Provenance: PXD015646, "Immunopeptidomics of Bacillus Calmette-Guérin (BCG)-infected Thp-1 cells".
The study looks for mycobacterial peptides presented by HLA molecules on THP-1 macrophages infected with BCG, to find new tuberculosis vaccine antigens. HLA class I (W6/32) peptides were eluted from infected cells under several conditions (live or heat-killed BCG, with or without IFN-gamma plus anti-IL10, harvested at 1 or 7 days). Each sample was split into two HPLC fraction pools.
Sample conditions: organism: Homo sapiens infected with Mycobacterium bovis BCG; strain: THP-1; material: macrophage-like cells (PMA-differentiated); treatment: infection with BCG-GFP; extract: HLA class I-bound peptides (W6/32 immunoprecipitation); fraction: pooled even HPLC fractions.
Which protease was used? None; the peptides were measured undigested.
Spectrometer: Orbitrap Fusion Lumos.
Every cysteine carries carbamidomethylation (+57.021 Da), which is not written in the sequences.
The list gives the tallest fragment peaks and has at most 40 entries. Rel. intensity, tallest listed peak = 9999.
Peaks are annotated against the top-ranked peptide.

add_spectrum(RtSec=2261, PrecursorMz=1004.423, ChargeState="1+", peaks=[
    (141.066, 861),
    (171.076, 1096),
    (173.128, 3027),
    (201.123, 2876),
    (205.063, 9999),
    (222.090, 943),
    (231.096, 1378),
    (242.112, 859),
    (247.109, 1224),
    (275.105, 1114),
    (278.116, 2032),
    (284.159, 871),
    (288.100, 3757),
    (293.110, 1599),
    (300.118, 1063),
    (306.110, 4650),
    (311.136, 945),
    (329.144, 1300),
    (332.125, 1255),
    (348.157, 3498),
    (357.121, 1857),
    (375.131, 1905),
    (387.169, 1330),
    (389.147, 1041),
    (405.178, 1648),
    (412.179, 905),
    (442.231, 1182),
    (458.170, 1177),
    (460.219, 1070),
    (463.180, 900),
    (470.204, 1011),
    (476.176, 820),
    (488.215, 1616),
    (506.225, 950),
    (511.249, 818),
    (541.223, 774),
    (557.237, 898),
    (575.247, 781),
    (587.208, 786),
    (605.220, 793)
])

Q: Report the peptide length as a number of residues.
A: The peptide is 9 residues long.

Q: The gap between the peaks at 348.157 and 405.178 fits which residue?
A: A difference of 57.021 is observed; it matches glycine (G), residue mass 57.021.

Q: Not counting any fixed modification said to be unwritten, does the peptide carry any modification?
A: Yes, report oxidation on M3.

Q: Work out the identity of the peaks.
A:
b2 +TV	201.12
b3 +M[+15.9949]	348.16
b4 +G	405.18
b5 +T	506.23
y2-H2O	293.11
b3-CH4SO	284.16
b4-H2O	387.17
b5-CH4SO	442.23
b5-H2O	488.22
b6-H2O	575.25
a2	173.13
internal-M[+15.9949]GT-H2O	288.10
internal-M[+15.9949]GT	306.11

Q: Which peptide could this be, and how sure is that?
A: TVM[+15.9949]GTSTEY
ID confidence: almost certain
Competing matches: none

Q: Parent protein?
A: WD repeat- and FYVE domain-containing protein 4 (WDFY4, Q6ZS81, Homo sapiens), residues 1042 to 1050.